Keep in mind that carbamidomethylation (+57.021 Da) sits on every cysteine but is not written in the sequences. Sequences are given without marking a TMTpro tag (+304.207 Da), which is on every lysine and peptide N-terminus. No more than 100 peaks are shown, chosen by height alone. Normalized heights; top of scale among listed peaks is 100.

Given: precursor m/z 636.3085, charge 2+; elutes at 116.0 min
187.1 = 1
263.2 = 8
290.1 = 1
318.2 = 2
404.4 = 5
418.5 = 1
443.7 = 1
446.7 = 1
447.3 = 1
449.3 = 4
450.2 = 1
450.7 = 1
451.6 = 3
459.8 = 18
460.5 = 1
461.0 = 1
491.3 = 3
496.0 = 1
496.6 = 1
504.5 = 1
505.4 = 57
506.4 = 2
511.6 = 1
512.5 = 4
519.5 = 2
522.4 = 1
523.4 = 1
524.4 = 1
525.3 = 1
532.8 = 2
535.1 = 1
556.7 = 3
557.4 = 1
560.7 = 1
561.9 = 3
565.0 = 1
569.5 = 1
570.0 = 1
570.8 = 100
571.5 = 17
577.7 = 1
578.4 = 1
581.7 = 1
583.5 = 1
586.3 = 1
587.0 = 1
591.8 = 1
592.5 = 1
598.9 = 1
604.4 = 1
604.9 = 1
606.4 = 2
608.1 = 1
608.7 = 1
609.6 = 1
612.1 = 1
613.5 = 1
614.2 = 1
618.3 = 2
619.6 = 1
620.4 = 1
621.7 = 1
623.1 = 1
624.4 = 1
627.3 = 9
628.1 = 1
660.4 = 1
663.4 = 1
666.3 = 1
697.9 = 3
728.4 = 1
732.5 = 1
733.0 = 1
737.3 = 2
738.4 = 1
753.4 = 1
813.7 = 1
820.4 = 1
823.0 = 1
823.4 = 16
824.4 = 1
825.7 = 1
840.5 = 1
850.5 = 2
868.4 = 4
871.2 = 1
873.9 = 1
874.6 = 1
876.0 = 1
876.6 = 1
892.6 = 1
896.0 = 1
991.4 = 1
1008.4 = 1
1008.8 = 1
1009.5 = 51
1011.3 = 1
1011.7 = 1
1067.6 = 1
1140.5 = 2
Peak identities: 263.2 -> y2 | 404.4 -> b1 | 449.3 -> y3 | 450.2 -> y3 M+1 | 491.3 -> a2 | 627.3 -> p-H2O²⁺ | 823.4 -> b5 | 824.4 -> b5 M+1 | 850.5 -> y7-H2O | 868.4 -> y7 | 1009.5 -> b6 | 1140.5 -> b7
Likeliest peptide: VDSGCWML
Reliability: secure, 99%
Theoretical neutral mass: 1270.6011 Da | Precursor mass error: +1.1 ppm | Measured neutral mass: 1270.602 Da | Termini: one end was not made by the enzyme

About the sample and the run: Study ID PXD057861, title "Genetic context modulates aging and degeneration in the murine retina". Taxon: Mus musculus. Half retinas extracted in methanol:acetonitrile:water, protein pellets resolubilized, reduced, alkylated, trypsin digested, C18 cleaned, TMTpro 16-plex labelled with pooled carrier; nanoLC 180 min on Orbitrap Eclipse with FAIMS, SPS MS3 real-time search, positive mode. Cleavage enzyme: trypsin. Note that the data were acquired on Orbitrap Eclipse with CID fragmentation. Fragment masses are of low resolution, good to about 0.5 m/z.